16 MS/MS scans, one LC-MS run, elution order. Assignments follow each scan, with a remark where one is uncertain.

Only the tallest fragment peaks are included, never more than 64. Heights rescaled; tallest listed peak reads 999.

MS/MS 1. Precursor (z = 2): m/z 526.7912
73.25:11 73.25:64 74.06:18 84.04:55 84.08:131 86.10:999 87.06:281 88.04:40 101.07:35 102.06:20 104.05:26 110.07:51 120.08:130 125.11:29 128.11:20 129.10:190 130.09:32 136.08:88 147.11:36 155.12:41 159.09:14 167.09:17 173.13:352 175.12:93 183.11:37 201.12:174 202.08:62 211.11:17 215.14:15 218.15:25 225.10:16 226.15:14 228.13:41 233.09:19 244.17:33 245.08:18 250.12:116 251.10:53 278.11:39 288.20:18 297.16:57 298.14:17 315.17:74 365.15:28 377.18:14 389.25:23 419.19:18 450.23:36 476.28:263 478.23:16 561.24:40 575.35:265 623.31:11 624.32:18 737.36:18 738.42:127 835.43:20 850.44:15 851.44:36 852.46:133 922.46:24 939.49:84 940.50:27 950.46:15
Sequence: LSNYVSTLR
Chance of being right: 99%
Annotated peaks:
175.12: y1
288.20: y2
389.25: y3
476.28: y4
575.35: y5
738.42: y6
852.46: y7
939.49: y8
201.12: b2
315.17: b3
478.23: b4
835.43: y7-NH3
922.46: y8-NH3
183.11: b2-H2O
297.16: b3-H2O
298.14: b3-NH3
173.13: a2
450.23: a4
202.08: int. SN
215.14: int. TL
250.12: int. NY-CO
278.11: int. NY
365.15: int. SNY
377.18: int. NYV
74.06: immonium T
86.10: immonium L/I
87.06: immonium N
136.08: immonium Y

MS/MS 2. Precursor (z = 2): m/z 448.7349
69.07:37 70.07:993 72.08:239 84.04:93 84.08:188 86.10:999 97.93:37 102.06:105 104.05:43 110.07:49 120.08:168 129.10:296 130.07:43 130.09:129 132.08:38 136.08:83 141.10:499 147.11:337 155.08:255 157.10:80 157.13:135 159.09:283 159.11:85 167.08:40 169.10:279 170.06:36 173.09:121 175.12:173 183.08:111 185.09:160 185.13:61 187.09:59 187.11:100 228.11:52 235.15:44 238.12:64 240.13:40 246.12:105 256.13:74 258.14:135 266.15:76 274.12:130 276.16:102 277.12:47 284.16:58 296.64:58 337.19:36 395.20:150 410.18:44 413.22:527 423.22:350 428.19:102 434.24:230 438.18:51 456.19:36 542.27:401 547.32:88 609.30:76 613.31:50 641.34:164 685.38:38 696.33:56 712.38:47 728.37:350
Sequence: APSVFGYR
Chance of being right: 99%
Annotated peaks:
175.12: y1
395.20: y3
542.27: y4
641.34: y5
728.37: y6
413.22: y7²⁺
169.10: b2
256.13: b3
238.12: b3-H2O
337.19: b4-H2O
141.10: a2
157.10: int. PS-CO
159.11: int. SV-CO
167.08: int. PS-H2O
185.09: int. PS
187.11: int. SV
266.15: int. PSV-H2O
284.16: int. PSV
70.07: immonium P
72.08: immonium V
120.08: immonium F
136.08: immonium Y

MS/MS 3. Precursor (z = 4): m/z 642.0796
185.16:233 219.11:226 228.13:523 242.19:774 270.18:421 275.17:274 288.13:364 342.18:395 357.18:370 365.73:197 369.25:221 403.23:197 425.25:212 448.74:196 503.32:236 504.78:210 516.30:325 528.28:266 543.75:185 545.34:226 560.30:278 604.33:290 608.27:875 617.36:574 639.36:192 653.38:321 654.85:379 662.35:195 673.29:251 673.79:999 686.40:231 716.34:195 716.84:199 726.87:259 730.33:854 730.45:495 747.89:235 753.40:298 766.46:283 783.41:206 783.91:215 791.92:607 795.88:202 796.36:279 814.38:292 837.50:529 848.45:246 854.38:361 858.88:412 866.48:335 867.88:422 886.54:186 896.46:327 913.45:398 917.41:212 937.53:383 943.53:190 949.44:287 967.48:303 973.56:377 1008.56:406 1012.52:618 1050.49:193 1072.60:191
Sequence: GVMISHDNITWTAQAALNHVQAGK as its M+3 isotope
Chance of being right: 99%
Annotated peaks:
275.17: y3
403.23: y4
639.36: y6
753.40: y7
866.48: y8
937.53: y9
1008.56: y10
504.78: y10²⁺
604.33: y12²⁺
654.85: y13²⁺
747.89: y14²⁺
288.13: b3
854.38: b8
967.48: b9
560.30: y11-NH3²⁺
1050.49: b10-H2O

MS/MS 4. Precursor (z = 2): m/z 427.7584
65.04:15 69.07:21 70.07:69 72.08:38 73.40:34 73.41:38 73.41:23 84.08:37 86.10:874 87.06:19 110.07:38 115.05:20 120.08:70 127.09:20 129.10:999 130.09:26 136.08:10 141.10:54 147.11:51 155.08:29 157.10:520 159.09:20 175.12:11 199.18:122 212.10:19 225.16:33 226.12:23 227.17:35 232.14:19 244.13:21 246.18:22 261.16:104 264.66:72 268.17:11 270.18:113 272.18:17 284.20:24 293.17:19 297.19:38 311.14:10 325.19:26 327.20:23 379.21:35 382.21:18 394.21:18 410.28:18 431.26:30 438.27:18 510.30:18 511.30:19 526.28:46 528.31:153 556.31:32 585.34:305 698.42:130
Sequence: (+43.01)-APILAAQK
Chance of being right: 40%
Annotated peaks:
147.11: y1
115.05: b1
212.10: b2
325.19: b3
438.27: b4
129.10: y1-H2O
130.09: y1-NH3
87.06: a1
297.19: a3
410.28: a4
70.07: immonium P
84.08: immonium K-NH3
86.10: immonium L/I

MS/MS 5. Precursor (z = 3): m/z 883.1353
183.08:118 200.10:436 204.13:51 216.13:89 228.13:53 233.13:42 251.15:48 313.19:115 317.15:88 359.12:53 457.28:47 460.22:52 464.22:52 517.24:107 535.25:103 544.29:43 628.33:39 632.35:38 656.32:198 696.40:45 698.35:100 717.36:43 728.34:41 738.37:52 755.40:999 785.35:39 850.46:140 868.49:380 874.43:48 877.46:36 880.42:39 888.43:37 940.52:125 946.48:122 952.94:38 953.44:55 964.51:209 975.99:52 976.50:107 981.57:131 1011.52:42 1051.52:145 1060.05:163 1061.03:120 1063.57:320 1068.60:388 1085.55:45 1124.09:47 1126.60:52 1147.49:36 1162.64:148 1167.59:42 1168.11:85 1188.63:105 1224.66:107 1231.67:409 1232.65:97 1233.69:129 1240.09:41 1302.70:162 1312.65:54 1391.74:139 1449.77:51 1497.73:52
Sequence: AQISKPAPFWEGTAVVNGEFKELK as its M+1 isotope
Chance of being right: 99%
Annotated peaks:
850.46: y7
964.51: y8
1063.57: y9
1162.64: y10
1233.69: y11
1391.74: y13
975.99: y17²⁺
1011.52: y18²⁺
1060.05: y19²⁺
1124.09: y20²⁺
1167.59: y21²⁺
200.10: b2
313.19: b3
696.40: b7
940.52: b9
1126.60: b10
628.33: b11²⁺
1312.65: b12
1051.52: y19-NH3²⁺
183.08: b2-NH3
698.35: b13-H2O²⁺
457.28: int. QISK
728.34: int. PAPFWE
976.50: y17²⁺ iso1

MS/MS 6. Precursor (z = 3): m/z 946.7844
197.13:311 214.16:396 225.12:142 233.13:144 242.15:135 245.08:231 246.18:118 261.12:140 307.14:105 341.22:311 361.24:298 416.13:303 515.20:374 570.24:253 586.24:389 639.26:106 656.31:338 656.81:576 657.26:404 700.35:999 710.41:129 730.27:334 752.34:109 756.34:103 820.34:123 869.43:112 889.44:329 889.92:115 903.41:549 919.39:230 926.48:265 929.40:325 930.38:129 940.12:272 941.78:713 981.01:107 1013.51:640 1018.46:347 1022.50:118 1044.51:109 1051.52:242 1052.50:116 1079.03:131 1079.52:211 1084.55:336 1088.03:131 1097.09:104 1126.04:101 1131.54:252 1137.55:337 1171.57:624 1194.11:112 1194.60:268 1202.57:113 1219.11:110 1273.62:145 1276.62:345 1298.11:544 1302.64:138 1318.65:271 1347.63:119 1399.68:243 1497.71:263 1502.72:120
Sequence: QLGC(+57.02)QC(+57.02)LSIKDSQ(+0.98)FSASSEYSVTLK as its M+1 isotope
Chance of being right: 75%
Runners-up: QLGC(+57.02)QC(+57.02)LSIKDSQFSASSEYSVTLK as its M+2 isotope - 15%
The 1 Da shift has two readings: isotope or deamidation.
Annotated peaks (top candidate):
361.24: y3
710.41: y6
926.48: y8
1013.51: y9
1084.55: y10
1171.57: y11
1318.65: y12
889.44: y16²⁺
1126.04: y20²⁺
242.15: b2
225.12: b2-NH3
570.24: b5-NH3
730.27: b6-NH3
929.40: b8-H2O
930.38: b8-NH3
214.16: a2

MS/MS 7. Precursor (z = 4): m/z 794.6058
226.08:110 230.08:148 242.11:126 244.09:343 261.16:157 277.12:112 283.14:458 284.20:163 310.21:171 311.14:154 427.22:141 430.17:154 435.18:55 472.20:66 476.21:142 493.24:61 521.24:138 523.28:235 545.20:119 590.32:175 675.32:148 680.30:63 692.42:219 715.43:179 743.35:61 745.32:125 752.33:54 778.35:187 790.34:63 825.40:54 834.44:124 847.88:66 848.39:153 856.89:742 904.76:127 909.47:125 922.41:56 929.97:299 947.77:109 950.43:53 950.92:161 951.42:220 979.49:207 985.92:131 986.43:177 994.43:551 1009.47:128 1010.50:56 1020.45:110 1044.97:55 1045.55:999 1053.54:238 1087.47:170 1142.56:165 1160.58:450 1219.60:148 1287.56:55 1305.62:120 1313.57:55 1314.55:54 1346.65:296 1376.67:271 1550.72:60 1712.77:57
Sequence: FYTGFEINDVSGMPLTDHEMVDNHYNK as its M+2 isotope
Chance of being right: 85%
Annotated peaks:
261.16: y2
675.32: y5
790.34: y6
1020.45: y8
1712.77: y14
856.89: y14²⁺
922.41: y15²⁺
950.92: y16²⁺
994.43: y17²⁺
1009.47: y26³⁺
311.14: b2
745.32: b6
1087.47: b9
847.88: y14-H2O²⁺
848.39: y14-NH3²⁺
985.92: y17-NH3²⁺
1313.57: b12-NH3
283.14: a2
427.22: int. PLTD
435.18: int. TGFE
472.20: int. EIND
951.42: y16²⁺ iso1
986.43: y17-NH3²⁺ iso1

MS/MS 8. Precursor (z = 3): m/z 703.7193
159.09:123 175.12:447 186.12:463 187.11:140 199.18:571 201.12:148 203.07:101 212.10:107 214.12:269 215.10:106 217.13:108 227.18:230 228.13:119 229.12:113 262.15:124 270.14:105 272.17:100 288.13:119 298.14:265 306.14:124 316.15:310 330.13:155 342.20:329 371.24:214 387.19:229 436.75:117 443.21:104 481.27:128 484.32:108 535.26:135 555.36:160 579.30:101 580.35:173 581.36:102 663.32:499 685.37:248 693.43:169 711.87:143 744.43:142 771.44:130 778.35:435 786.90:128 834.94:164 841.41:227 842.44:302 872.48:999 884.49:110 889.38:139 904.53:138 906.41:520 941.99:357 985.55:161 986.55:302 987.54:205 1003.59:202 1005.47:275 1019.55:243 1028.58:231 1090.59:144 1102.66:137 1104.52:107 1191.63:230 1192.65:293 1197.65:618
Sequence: IGPNVVIGPGVVVQDGAC(+57.02)LSR as its M+2 isotope
Chance of being right: 99%
Annotated peaks:
175.12: y1
262.15: y2
535.26: y4
663.32: y6
778.35: y7
906.41: y8
1005.47: y9
481.27: b5
580.35: b6
693.43: b7
904.53: b10
1003.59: b11
1102.66: b12
889.38: y8-NH3
986.55: b11-NH3
212.10: int. GPG

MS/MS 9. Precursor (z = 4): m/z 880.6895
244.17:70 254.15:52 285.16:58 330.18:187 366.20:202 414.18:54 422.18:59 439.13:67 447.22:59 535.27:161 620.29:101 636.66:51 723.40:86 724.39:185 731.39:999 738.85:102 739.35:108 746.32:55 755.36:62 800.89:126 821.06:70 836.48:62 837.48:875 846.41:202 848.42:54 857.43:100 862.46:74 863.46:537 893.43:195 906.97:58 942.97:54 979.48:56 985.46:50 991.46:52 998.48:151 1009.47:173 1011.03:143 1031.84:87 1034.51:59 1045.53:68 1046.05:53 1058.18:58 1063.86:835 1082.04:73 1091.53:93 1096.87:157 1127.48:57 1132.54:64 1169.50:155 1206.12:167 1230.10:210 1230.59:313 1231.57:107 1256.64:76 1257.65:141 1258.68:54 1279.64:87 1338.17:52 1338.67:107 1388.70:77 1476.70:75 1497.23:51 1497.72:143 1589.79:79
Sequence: MVVPVGC(+57.02)TYTPLKDRPDLPPIC(+57.02)YDPVLC(+57.02)SR as its M+1 isotope
Chance of being right: 99%
Annotated peaks:
422.18: y3
535.27: y4
731.39: y6
366.20: y6²⁺
846.41: y7
1009.47: y8
1169.50: y9
1476.70: y12
738.85: y12²⁺
1589.79: y13
979.48: y16²⁺
1206.12: y20²⁺
1256.64: y21²⁺
1338.17: y22²⁺
1388.70: y23²⁺
1497.23: y25²⁺
998.48: y25³⁺
1063.86: y27³⁺
1096.87: y28³⁺
330.18: b3
991.46: y8-H2O
254.15: int. PVG
414.18: int. PVGC(+57.02)
439.13: int. C(+57.02)YD
746.32: int. PPIC(+57.02)YD
739.35: y12²⁺ iso1
1338.67: y22²⁺ iso1
1497.72: y25²⁺ iso1

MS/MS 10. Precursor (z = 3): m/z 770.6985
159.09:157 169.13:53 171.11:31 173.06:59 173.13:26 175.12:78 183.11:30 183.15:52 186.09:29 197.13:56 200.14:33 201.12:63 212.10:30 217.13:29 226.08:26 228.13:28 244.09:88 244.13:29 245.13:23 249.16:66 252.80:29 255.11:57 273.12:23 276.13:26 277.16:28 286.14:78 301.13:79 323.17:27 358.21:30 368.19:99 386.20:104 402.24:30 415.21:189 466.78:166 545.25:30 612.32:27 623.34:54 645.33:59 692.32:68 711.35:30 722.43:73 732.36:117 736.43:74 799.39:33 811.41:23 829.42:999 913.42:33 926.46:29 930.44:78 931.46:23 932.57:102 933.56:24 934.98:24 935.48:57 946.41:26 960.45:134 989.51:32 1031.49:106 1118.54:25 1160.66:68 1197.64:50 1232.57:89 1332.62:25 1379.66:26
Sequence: QGSIPFWNFGGSAMPSNEQVR as its M+1 isotope
Chance of being right: 99%
Annotated peaks:
175.12: y1
402.24: y3
645.33: y5
323.17: y5²⁺
732.36: y6
829.42: y7
415.21: y7²⁺
960.45: y8
1031.49: y9
1232.57: y12
186.09: b2
273.12: b3
386.20: b4
930.44: b8
811.41: y7-H2O
255.11: b3-H2O
368.19: b4-H2O
612.32: b6-H2O
913.42: b8-NH3
245.13: a3
358.21: a4
173.13: int. SI-CO
183.11: int. SI-H2O
200.14: int. QV-CO
201.12: int. SI
226.08: int. NE-H2O
228.13: int. QV
244.09: int. NE
301.13: int. WN
545.25: int. PFWN
692.32: int. PFWNF
159.09: immonium W

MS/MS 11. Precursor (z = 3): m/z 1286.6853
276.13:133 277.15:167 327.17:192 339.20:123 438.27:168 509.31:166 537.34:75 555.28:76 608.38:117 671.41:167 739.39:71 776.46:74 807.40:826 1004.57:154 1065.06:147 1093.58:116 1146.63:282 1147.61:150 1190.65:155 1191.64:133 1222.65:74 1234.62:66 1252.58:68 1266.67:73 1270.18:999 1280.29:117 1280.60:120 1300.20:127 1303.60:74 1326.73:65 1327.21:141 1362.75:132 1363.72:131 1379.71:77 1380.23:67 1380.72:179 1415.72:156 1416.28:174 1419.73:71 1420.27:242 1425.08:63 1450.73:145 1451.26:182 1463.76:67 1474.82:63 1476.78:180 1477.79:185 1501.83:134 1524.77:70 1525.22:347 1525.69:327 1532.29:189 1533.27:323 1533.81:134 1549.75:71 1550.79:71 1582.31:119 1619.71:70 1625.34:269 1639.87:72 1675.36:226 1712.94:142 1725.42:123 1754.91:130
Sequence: APGALVVSVYAAC(+57.02)PDVC(+57.02)LTVTPDLKLPGGNGTLLYVR as its M+1 isotope
Chance of being right: 30%
Runners-up: APGALVVSVYAAC(+57.02)PDVC(+57.02)LTVTPDLKLPGGN(+0.98)GTLLYVR - 25%
The 1 Da shift has two readings: isotope or deamidation.
Annotated peaks (top candidate):
1146.63: y11
1712.94: y16
1379.71: y25²⁺
1450.73: y27²⁺
1532.29: y28²⁺
1625.34: y30²⁺
509.31: b6
608.38: b7
776.46: b9-H2O

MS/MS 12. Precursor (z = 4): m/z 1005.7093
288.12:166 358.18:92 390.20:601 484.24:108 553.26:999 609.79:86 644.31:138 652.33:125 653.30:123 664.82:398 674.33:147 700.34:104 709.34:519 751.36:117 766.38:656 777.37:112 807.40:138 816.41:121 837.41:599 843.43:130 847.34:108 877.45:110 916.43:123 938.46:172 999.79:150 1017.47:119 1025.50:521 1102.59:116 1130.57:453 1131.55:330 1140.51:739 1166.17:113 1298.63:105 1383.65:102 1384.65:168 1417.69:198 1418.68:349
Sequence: LSTEAERETISEALTAASDWLDEDGWDSTANVYNEK as its M+3 isotope
Chance of being right: 90%
Annotated peaks:
390.20: y3
553.26: y4
652.33: y5
766.38: y6
837.41: y7
938.46: y8
1025.50: y9
1140.51: y10
916.43: b8
1017.47: b9
1130.57: b10
1417.69: b13
709.34: b13²⁺
816.41: b15²⁺
484.24: b5-H2O
664.82: b12-H2O²⁺
700.34: b13-H2O²⁺
807.40: b15-H2O²⁺
843.43: b16-NH3²⁺
288.12: int. SEA
1418.68: b13 iso1

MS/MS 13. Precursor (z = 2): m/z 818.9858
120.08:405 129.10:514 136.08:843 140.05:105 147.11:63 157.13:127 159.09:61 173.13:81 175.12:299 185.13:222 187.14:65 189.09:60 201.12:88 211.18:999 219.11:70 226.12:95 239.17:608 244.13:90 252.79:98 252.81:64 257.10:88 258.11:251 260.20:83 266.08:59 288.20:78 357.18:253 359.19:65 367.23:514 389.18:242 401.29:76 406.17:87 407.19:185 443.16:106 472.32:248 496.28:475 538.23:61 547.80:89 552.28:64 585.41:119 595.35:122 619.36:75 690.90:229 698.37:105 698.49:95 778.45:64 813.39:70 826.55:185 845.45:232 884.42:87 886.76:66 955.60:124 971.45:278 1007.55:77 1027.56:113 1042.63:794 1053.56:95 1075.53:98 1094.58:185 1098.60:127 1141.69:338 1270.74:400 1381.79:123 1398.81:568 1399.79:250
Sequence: (+26.02)-IVQEVSEQLIALLR
Chance of being right: 90%
Annotated peaks:
175.12: y1
288.20: y2
401.29: y3
472.32: y4
585.41: y5
698.49: y6
826.55: y7
955.60: y8
1042.63: y9
1141.69: y10
1270.74: y11
1398.81: y12
239.17: b2
367.23: b3
496.28: b4
595.35: b5
690.90: y12-H2O²⁺
211.18: a2
157.13: int. IA-CO
185.13: int. IA
258.11: int. QE
357.18: int. VQE

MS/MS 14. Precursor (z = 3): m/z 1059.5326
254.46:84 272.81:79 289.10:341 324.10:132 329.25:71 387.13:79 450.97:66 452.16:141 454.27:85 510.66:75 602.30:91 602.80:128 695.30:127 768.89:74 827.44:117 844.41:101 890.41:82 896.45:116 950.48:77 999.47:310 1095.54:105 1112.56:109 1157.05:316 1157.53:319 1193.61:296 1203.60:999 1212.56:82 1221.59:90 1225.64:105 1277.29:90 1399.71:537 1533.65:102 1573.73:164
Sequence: QNIAQELSDLIVYC(+57.02)QPVPFDIENLGNGK as its M+2 isotope
Chance of being right: 60%
Annotated peaks:
1203.60: y11
602.30: y11²⁺
1399.71: y13
844.41: y15²⁺
999.47: b9
1112.56: b10
1225.64: b11
1095.54: b10-NH3
289.10: int. C(+57.02)Q
324.10: int. YC(+57.02)
452.16: int. YC(+57.02)Q
602.80: y11²⁺ iso1

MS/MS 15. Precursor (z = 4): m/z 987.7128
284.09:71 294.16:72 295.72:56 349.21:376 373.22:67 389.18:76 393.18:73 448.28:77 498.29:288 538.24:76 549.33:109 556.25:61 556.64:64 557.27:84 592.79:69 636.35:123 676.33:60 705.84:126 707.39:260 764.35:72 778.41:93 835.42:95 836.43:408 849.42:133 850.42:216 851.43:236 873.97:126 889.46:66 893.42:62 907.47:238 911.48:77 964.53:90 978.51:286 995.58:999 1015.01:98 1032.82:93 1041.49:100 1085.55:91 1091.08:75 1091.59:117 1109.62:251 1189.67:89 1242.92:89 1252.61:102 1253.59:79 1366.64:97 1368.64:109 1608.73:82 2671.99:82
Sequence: GHVTWDTLMAANLGYMVALMYNQNNC(+57.02)AAEASTVTTK as its M+1 isotope
Chance of being right: 90%
Annotated peaks:
349.21: y3
448.28: y4
549.33: y5
636.35: y6
707.39: y7
836.43: y8
907.47: y9
978.51: y10
1366.64: y13
1608.73: y15
294.16: b3
1041.49: b9
705.84: b13²⁺
889.46: y9-H2O

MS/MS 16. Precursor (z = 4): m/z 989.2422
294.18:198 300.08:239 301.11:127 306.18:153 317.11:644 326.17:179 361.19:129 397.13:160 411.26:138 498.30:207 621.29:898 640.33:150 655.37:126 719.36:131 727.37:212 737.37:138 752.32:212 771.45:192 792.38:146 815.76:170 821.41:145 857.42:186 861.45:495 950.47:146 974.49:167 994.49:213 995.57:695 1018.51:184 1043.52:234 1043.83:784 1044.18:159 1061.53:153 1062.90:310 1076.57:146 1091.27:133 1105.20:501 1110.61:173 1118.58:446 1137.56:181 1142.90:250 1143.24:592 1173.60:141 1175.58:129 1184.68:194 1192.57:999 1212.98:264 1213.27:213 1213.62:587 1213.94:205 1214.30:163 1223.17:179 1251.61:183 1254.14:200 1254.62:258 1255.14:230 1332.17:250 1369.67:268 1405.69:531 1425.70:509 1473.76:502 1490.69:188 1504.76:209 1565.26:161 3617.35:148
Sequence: SNDPLLSVFMWGVSHTINELAHVNVPVMLMPDDFK as its M+1 isotope
Chance of being right: 80%
Runners-up: SNDPLLSVFMWGVSHTIN(+0.98)ELAHVNVPVMLMPDDFK - 10%
The 1 Da shift has two readings: isotope or deamidation.
Annotated peaks (top candidate):
294.18: y2
621.29: y5
752.32: y6
1192.57: y10
1405.69: y12
1504.76: y13
821.41: y14²⁺
1254.14: y22²⁺
1332.17: y24²⁺
950.47: y25³⁺
1105.20: y29³⁺
1142.90: y30³⁺
317.11: b3
640.33: b6
727.37: b7
300.08: b3-NH3
397.13: b4-NH3
326.17: int. DPL
411.26: int. PLLS
1143.24: y30³⁺ iso1

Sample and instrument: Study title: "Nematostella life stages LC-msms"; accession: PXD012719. The sample comes from Nematostella vectensis. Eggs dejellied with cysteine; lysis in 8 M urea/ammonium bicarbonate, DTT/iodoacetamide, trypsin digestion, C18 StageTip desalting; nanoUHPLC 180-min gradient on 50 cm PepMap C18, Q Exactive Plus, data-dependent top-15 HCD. Proteins were proteolysed with trypsin. Note that fragmentation was by HCD.